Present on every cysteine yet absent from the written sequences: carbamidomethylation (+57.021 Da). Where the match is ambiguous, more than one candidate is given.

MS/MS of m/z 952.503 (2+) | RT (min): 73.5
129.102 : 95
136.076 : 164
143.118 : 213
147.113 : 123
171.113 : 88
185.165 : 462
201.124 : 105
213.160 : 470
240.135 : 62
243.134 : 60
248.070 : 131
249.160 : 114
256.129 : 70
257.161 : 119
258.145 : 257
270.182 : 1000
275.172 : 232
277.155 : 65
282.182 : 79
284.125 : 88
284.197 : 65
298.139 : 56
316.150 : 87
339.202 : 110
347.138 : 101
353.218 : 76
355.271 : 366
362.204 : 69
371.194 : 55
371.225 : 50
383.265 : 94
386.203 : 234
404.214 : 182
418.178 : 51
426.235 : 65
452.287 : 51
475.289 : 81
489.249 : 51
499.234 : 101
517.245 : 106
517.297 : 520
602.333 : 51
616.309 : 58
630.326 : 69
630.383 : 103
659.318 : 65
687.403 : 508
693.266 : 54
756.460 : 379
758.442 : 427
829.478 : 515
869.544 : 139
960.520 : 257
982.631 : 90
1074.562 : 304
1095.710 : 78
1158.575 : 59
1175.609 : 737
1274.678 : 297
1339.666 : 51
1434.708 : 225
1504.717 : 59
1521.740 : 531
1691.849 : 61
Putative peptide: VLGISCVTNMAAGILEQK (99%)
Mods: only the fixed ones
Monoisotopic mass: 1902.9907 Da
Intensity explained: 79%
Bonds covered: 16 of 17
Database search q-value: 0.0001
Order not fixed by the main ion series: V1-L2
Annotation: 147.113 -> y1, 275.172 -> y2, 404.214 -> y3, 517.297 -> y4, 630.383 -> y5, 687.403 -> y6, 758.442 -> y7, 829.478 -> y8, 960.520 -> y9, 1074.562 -> y10, 1175.609 -> y11, 1274.678 -> y12, 1434.708 -> y13, 1521.740 -> y14, 1691.849 -> y16, 213.160 -> b2, 270.182 -> b3, 383.265 -> b4, 630.326 -> b6, 129.102 -> y1-H2O, 257.161 -> y2-H2O, 258.145 -> y2-NH3, 386.203 -> y3-H2O, 1158.575 -> y11-NH3, 1504.717 -> y14-NH3, 452.287 -> b5-H2O, 185.165 -> a2, 355.271 -> a4, 602.333 -> a6, 143.118 -> internal-LG-CO, 171.113 -> internal-LG, 201.124 -> internal-IS, 243.134 -> internal-LE, 248.070 -> internal-SC, 284.197 -> internal-LGI, 347.138 -> internal-SCV, 371.194 -> internal-LEQ, 418.178 -> internal-GISC
Likely also present: YLDNSSELIIPAILSQK, charge 2, m/z 952.52; its peaks: 277.155 -> b2, 362.204 -> y3, 475.289 -> y4, 756.460 -> y7, 869.544 -> y8, 982.631 -> y9, 1095.710 -> y10

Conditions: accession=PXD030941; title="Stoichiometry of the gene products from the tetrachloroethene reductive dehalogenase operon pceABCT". The sample under study is from Dehalobacter restrictus. enzyme=trypsin. Spectra were recorded on Orbitrap Exploris 480 using HCD fragmentation.